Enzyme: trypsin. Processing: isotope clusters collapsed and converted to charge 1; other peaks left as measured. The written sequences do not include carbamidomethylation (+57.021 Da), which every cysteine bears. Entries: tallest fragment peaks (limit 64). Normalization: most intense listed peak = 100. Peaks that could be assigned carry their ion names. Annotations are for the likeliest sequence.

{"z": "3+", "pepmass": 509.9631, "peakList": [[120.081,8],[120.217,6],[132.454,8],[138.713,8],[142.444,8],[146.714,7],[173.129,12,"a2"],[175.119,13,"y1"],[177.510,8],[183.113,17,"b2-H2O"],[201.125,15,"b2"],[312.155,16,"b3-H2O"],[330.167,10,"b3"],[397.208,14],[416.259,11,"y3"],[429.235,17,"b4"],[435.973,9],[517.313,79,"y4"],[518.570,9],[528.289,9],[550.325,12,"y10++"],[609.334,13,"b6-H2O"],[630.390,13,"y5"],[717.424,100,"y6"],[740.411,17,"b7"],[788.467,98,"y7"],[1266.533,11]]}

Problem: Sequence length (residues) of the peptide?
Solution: Length: 14 residues.

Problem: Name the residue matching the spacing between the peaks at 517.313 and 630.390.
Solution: The residue matching the gap of 113.077 is leucine or isoleucine (L/I), residue mass 113.084.

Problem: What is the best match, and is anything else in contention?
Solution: LSEVPTIASITQIR
How sure: high, 99%

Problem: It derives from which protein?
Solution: Rho guanine nucleotide exchange factor 10 (LOC113498649, A0A7E5W1P5, Trichoplusia ni), residues 698 to 711.

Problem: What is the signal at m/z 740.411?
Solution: Ion: b7. m/z: 740.411. Corresponds to the first 7 residues (LSEVPTI), charge 1+.